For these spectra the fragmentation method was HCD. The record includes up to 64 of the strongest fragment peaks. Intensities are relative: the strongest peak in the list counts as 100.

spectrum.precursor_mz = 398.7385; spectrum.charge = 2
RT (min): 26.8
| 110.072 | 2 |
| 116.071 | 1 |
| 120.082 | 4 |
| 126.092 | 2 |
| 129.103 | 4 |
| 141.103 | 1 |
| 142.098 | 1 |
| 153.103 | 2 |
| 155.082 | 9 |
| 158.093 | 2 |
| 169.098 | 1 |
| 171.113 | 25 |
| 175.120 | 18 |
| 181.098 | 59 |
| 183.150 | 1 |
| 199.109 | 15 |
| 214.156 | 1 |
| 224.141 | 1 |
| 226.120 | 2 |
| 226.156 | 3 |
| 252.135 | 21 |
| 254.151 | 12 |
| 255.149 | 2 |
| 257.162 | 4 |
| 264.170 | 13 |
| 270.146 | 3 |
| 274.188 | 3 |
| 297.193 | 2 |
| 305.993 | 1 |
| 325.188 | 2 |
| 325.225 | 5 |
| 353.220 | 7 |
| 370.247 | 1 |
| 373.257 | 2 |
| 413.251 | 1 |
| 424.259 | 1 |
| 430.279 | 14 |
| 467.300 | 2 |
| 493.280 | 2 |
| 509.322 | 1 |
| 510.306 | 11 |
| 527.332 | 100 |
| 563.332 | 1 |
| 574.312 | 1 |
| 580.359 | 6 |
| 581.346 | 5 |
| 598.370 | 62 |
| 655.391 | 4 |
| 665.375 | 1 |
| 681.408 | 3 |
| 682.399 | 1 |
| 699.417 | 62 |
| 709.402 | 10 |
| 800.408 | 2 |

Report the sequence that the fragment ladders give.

The precursor at m/z 398.7385, charge 2+, has a neutral mass of 795.462 Da.

y series, C-terminal end first, starting from the mass of water plus a proton (19.018):
y1 175.120: +156.102 = R
y2 274.188: +99.068 = V
y3 373.257: +99.069 = V
y4 430.279: +57.022 = G
y5 527.332: +97.053 = P
y6 598.370: +71.038 = A
y7 699.417: +101.047 = T
Remainder from the last y ion to MH+: 97.05 = P

b fragments, read from the N-terminus, starting with one proton (1.007):
b2 199.109: +198.102 = tentatively P + T, order unknown
b3 270.146: +71.037 = A

The peptide assignment is PTAPGVVR, for which the calculated mass is 795.460 Da.

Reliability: 99%
Explained peaks:
m/z 141.103: AP-CO internal
m/z 155.082: PG internal
m/z 158.093: y1-NH3
m/z 169.098: AP internal
m/z 171.113: a2
m/z 175.120: y1
m/z 181.098: b2-H2O
m/z 199.109: b2
m/z 226.120: APG internal
m/z 252.135: b3-H2O
m/z 254.151: PGV internal
m/z 257.162: y2-NH3
m/z 264.170: y5²⁺
m/z 270.146: b3
m/z 274.188: y2
m/z 325.188: APGV internal
m/z 353.220: PGVV internal
m/z 373.257: y3
m/z 413.251: y4-NH3
m/z 430.279: y4
m/z 510.306: y5-NH3
m/z 527.332: y5
m/z 581.346: y6-NH3
m/z 598.370: y6
m/z 681.408: y7-H2O
m/z 699.417: y7